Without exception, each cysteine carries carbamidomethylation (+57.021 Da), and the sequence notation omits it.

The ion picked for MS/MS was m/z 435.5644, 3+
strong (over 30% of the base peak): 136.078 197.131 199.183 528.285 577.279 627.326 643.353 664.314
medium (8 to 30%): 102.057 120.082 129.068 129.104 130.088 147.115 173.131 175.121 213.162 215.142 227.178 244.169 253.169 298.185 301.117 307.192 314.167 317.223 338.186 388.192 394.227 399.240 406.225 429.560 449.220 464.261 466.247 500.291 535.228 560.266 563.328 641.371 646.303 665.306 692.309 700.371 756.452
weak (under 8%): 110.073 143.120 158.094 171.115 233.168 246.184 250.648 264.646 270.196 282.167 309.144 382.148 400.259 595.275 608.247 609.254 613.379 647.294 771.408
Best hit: LREEISE[Dehydrated]QYR (0.75); or LREEIS[Dehydrated]EQYR (0.15)
Measured neutral mass: 1303.671 Da
Peak identities for the first candidate:
- 102.057: imm(E)
- 136.078: imm(Y)
- 158.094: y1-NH3
- 175.121: y1
- 253.169: b2-NH3
- 264.646: b4(2+)
- 270.196: b2
- 338.186: y2
- 399.240: b3
- 429.560: parent-H2O(3+)
- 449.220: y3-NH3
- 466.247: y3
- 500.291: a4
- 528.285: b4
- 577.279: y4
- 613.379: a5
- 641.371: b5
- 646.303: y5-H2O
- 664.314: y5

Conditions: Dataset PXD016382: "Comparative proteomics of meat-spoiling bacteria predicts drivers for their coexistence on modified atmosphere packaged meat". Conditions of this sample: material: bacterial cells; medium: meat simulation medium; time: exponential growth phase. The proteins had been digested by trypsin. Spectra were recorded on Q Exactive HF-X using HCD fragmentation.